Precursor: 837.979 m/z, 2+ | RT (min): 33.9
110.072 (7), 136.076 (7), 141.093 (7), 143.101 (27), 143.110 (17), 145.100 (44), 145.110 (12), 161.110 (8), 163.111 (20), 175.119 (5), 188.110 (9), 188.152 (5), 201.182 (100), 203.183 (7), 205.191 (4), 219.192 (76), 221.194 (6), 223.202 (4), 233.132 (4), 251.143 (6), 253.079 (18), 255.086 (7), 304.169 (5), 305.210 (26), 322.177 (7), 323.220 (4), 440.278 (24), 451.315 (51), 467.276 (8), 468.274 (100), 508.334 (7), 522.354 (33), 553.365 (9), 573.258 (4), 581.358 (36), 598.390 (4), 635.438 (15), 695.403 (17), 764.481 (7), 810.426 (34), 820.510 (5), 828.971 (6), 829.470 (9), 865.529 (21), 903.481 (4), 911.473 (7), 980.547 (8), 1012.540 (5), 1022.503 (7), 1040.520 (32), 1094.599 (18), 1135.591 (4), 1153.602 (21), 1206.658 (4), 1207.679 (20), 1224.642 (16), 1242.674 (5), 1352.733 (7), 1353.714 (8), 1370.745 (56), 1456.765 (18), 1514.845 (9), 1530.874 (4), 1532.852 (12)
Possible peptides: {"(+304.21)-YINDTEIAK(+304.21)": "99%"}
Modified residues: an iTRAQ 8-plex tag on the N-terminus and an iTRAQ 8-plex tag on K9
Theoretical neutral mass: 1673.9450 Da
Intensity explained: 48%
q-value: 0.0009
Organism: Penaeus vannamei
Measured neutral mass: 1673.943 Da
Interpreted peaks: 451.315 [y1]; 522.354 [y2]; 635.438 [y3]; 764.481 [y4]; 865.529 [y5]; 980.547 [y6]; 1094.599 [y7]; 1207.679 [y8]; 468.274 [b1]; 581.358 [b2]; 695.403 [b3]; 810.426 [b4]; 911.473 [b5]; 1040.520 [b6]; 1153.602 [b7]; 1224.642 [b8]; 1022.503 [b6-H2O]; 1135.591 [b7-H2O]; 440.278 [a1]; 553.365 [a2]; 828.971 [precursor-H2O 2+]; 829.470 [precursor-NH3 2+]; 136.076 [Y immonium]; 305.210 [cleaved tag]

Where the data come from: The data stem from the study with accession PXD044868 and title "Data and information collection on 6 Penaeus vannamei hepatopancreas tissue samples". The sample was prepared from Penaeus vannamei. Conditions of this sample: material: hepatopancreas; treatment: white spot syndrome virus infection; time: 12 h post infection. The protein sample was treated with trypsin for digestion. Data acquired on Q Exactive HF.